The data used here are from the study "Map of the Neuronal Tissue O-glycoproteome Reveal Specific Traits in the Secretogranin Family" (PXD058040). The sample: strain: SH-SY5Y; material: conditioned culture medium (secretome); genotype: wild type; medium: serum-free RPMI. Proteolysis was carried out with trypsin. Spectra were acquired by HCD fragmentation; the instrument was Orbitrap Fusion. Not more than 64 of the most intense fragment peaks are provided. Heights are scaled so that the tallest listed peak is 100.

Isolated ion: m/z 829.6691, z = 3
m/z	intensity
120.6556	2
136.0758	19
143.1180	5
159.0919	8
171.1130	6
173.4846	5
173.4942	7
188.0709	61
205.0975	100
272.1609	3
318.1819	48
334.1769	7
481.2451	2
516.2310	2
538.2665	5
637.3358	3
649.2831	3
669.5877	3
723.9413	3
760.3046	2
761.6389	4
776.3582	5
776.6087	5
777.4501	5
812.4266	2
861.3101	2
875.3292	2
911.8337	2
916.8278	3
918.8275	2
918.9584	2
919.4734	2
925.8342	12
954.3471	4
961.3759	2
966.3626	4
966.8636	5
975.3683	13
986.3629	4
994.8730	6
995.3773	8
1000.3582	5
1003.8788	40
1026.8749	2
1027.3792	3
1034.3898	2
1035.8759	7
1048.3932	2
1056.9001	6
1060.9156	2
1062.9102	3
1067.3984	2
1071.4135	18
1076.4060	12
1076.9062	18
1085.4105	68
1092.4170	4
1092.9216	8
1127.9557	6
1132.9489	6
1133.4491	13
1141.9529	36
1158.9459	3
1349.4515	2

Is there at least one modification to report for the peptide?
No, none.

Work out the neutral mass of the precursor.
2485.985 Da, calculated as (m/z − 1.00728) × 3.

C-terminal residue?
W = tryptophan.

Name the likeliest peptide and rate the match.
AVTEDDEDEDDDKEDEVGYIW (99%)

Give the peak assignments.
136.0758,imm. Y
143.1180,a2
159.0919,imm. W
171.1130,b2
205.0975,y1
272.1609,b3
318.1819,y2
334.1769,internal GYI
481.2451,y3
516.2310,b5
538.2665,y4
637.3358,y5
760.3046,b7
861.3101,b15++
875.3292,b8
916.8278,b16-H2O++
925.8342,b16++
966.3626,b17-H2O++
966.8636,b17-NH3++
975.3683,b17++
986.3629,b9-H2O
994.8730,b18-H2O++
995.3773,b18-H2O++ isotope
1003.8788,b18++
1076.4060,b19-H2O++
1076.9062,b19-NH3++
1085.4105,b19++
1132.9489,b20-H2O++
1133.4491,b20-NH3++
1141.9529,b20++
1158.9459,y19++
1349.4515,b12

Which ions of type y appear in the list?
y1, y2, y3, y4, y5 and y19.